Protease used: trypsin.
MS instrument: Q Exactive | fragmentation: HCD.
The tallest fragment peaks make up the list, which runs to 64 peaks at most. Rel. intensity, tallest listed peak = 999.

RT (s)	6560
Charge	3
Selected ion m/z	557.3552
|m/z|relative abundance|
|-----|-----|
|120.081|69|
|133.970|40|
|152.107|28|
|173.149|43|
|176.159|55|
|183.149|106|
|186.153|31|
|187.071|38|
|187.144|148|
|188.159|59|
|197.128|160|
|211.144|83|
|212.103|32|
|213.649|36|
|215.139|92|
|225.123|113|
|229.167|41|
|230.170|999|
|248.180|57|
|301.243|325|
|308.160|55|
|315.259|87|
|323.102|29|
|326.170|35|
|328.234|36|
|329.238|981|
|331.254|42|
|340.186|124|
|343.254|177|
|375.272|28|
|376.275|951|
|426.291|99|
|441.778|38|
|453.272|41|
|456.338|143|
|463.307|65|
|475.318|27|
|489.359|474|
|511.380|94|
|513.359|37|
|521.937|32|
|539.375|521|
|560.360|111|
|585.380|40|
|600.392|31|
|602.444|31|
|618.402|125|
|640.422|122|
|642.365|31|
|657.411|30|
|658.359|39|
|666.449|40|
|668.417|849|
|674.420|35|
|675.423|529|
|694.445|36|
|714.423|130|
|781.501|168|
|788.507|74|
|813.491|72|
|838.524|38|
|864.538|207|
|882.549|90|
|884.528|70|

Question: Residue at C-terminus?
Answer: Lysine [K].

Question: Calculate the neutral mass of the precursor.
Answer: 1669.044 Da, from (m/z − 1.00728) × 3.

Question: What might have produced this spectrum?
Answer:
1. [TMT6plex]-VPIEITIGELK[TMT6plex] - 99%

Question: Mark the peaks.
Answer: 376.275 y1, 489.359 y2, 618.402 y3, 675.423 y4, 788.507 y5, 329.238 b1, 426.291 b2, 539.375 b3, 668.417 b4, 781.501 b5, 882.549 b6, 600.392 y3-H2O, 657.411 y4-H2O, 864.538 b6-H2O, 301.243 a1, 511.380 a3, 640.422 a4, 183.149 int. PI-CO, 187.071 int. GE, 187.144 int. IT-CO, 197.128 int. IT-H2O, 211.144 int. PI, 215.139 int. IT, 340.186 int. PIE, 453.272 int. PIEI, 230.170 intact tag

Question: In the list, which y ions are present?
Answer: y1, y2, y3, y4 and y5.